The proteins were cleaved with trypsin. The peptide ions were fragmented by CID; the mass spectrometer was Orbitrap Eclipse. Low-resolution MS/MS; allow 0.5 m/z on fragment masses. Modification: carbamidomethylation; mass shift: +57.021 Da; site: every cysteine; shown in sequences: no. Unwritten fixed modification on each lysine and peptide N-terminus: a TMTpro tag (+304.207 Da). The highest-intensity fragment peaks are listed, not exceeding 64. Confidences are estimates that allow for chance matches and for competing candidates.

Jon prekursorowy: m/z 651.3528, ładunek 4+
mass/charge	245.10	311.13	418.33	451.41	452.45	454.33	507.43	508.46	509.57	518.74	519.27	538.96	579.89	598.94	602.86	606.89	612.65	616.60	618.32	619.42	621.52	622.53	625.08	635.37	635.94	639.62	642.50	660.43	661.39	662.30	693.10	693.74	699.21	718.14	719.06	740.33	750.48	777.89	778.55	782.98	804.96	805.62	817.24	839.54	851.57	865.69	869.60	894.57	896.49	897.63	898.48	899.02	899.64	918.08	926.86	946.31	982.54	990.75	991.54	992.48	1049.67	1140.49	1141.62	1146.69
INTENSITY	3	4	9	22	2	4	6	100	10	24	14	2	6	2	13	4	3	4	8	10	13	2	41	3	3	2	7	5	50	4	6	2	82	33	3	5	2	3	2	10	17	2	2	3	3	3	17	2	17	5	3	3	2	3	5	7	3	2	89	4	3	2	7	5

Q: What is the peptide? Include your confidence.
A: LGKEPADCEEDELGK
Probability correct: 99%

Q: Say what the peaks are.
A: 451.41 y1 | 508.46 y2 | 621.52 y3 | 750.48 y4 | 865.69 y5 | 642.50 y8^2 | 418.33 b1 | 518.74 b4^2 | 602.86 b6^2 | 660.43 b7^2 | 804.96 b9^2 | 869.60 b10^2 | 991.54 b12^2 | 452.45 y1 13C | 509.57 y2 13C | 622.53 y3 13C

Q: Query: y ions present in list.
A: y1, y2, y3, y4, y5 and y8.

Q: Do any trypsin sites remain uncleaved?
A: The enzyme failed to cut after K3, giving a count of 1.

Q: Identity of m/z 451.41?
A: The m/z 451.41 peak is y1, meaning the last residue (K), charge 1+.